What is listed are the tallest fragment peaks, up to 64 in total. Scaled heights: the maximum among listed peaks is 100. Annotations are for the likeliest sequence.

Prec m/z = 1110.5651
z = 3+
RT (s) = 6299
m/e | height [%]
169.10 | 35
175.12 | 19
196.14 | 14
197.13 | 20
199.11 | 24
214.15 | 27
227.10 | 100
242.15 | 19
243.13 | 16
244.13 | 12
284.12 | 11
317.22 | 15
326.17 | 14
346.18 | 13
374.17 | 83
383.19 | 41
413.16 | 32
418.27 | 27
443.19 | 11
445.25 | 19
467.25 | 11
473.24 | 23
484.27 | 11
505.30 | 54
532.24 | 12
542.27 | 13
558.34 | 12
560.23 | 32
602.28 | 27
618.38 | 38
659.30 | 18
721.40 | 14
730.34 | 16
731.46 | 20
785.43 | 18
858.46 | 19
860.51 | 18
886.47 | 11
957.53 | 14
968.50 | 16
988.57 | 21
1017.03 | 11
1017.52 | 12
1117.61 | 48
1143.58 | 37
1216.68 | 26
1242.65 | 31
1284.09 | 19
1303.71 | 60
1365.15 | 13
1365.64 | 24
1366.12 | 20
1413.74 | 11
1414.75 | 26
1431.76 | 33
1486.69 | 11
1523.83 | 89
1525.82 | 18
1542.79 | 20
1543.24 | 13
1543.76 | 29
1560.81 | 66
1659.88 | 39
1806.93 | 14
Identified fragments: 175.12 [y1+] | 558.34 [y5+] | 721.40 [y6+] | 858.46 [y7+] | 957.53 [y8+] | 1143.58 [y10+] | 1242.65 [y11+] | 1523.83 [y14+]
Interpretation: GIYPAVDPLDSTSTM(+15.99)LQPAIVGEVHYAIAQR isolated at M+1
Certainty: 75%
Other possibilities: GIYPAVDPLDSTSTM(+15.99)LQ(+0.98)PAIVGEVHYAIAQR - 10%
Taxon: Phaeocystis antarctica
Measured neutral mass: 3328.673 Da (M+1 peak)

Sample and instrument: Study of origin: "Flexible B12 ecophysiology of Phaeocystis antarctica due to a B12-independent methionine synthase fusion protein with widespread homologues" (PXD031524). The sample comes from Phaeocystis antarctica. Digest: trypsin. Instrument = Q Exactive.